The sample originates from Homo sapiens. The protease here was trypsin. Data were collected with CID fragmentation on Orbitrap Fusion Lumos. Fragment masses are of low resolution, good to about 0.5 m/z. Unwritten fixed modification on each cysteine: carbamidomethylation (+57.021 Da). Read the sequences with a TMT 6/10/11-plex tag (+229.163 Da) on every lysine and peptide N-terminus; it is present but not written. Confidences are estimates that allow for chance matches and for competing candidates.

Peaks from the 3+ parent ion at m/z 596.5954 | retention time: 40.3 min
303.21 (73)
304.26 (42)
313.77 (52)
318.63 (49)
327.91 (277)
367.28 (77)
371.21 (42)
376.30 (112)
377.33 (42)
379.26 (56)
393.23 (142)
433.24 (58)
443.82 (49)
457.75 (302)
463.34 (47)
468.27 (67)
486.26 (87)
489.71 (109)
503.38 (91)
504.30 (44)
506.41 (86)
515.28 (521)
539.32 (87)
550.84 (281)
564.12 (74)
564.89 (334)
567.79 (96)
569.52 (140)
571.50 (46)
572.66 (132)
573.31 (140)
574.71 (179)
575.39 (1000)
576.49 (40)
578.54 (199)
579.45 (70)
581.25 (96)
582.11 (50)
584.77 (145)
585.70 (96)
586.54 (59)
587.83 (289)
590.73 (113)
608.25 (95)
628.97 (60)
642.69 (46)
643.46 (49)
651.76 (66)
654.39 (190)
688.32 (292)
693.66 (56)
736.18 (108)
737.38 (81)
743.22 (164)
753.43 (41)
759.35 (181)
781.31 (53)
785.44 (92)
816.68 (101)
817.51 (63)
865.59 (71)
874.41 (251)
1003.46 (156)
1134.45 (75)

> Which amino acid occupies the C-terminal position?
Histidine (H).

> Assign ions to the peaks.
486.26 y4; 573.31 y5 +S; 688.32 y6 +D; 759.35 y7 +A; 874.41 y8 +D; 1003.46 y9 +E; 1134.45 y10 +M; 567.79 y10++; 367.28 b1 +H; 654.39 b3 +TW; 327.91 b3++; 785.44 b4 +M; 393.23 b4++; 457.75 b5++ +E; 515.28 b6++ +D; 550.84 b7++ +A; 608.25 b8++ +D; 781.31 b11++ +SCV; 371.21 y7-H2O++; 506.41 b6-H2O++; 590.73 p-H2O+++

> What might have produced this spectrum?
1) HTWMEDADSCVAH [high]

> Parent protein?
Pre-mRNA-processing factor 6 (PRPF6, O94906), residues 541 to 553.